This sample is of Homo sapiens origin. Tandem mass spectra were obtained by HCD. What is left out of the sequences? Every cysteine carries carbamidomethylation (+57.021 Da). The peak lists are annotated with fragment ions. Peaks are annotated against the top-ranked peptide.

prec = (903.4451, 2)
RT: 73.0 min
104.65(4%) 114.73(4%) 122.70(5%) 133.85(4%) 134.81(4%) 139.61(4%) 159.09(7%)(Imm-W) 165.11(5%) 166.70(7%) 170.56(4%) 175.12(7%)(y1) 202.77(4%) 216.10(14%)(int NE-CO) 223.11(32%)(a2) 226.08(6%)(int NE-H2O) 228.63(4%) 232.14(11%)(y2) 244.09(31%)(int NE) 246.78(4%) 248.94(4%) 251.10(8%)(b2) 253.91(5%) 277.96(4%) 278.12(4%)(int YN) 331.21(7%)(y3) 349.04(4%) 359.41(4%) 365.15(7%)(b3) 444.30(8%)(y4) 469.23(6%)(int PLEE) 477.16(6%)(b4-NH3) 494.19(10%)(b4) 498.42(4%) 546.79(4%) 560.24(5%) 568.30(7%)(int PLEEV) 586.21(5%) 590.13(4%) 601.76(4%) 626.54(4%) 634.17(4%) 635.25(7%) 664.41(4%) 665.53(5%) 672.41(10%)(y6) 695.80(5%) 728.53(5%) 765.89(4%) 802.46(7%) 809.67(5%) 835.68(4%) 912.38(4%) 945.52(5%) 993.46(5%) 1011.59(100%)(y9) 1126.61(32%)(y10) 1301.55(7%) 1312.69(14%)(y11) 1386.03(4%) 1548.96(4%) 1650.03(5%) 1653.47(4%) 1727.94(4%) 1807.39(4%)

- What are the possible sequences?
  1. SYNEWDPLEEVIVGR	firm, 99%

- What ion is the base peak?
  Identity of m/z 1011.59: y9 - the last 9 residues (PLEEVIVGR), charge 1+.

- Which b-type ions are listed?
  b2, b3 and b4.

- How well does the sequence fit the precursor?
  The calculated m/z comes out at 903.4389, for an error of +6.9 ppm.

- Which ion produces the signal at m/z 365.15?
  The ion b3 gives the peak at m/z 365.15; it corresponds to the first 3 residues (SYN), charge 1+.